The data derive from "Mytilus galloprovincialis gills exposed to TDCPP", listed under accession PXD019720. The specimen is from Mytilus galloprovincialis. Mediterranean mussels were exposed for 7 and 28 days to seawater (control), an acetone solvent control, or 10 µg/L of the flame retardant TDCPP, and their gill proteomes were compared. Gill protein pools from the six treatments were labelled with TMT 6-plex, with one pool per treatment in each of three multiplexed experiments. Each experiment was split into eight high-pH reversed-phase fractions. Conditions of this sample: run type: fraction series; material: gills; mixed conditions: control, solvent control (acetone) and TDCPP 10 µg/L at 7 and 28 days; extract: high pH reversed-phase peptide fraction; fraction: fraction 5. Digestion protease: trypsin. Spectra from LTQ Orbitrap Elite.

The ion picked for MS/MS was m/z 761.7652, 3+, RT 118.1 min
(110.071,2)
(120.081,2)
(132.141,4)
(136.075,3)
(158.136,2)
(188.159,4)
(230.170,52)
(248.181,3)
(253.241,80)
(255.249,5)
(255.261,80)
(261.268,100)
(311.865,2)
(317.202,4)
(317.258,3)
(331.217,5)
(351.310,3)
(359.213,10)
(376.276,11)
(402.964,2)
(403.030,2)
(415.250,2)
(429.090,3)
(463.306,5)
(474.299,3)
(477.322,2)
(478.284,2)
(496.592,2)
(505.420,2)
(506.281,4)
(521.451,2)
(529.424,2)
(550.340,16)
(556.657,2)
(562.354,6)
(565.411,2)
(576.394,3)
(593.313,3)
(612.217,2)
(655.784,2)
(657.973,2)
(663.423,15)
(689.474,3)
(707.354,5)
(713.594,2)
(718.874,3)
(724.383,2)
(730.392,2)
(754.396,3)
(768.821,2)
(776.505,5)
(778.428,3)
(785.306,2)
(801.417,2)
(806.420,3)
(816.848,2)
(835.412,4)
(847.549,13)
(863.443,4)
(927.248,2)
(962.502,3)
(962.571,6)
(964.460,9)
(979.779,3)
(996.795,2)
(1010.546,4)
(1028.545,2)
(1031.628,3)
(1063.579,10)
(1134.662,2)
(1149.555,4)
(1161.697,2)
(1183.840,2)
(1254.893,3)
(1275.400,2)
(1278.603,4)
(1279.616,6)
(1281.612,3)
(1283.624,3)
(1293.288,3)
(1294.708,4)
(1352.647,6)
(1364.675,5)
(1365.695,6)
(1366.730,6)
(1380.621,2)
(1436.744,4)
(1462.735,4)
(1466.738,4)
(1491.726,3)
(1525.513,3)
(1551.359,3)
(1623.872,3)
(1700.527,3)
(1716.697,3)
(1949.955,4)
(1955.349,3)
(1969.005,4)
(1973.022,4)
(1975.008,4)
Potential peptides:
- [TMT6plex]-EFSNQEK[TMT6plex]DAILSSK[TMT6plex] (0.99)
Precursor error: +0.5 ppm
Intensity explained: 26%
Bond coverage: 13 of 13
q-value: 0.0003
Source protein: WD repeat-containing protein 63 (MGAL_10B057139, A0A8B6FPZ4)
Organism: Mytilus galloprovincialis
Stretches of unproven order: none
Peak annotations:
376.28	y1 +K[TMT6plex]
463.31	y2 +S
550.34	y3 +S
663.42	y4 +L
776.51	y5 +I
847.55	y6 +A
962.57	y7 +D
359.21	b1 +[TMT6plex]-E
506.28	b2 +F
593.31	b3 +S
707.35	b4 +N
835.41	b5 +Q
964.46	b6 +E
1436.74	b8 +K[TMT6plex]D
718.87	b8^2+
754.40	b9^2+ +A
331.22	a1
478.28	a2
120.08	immonium F
230.17	intact tag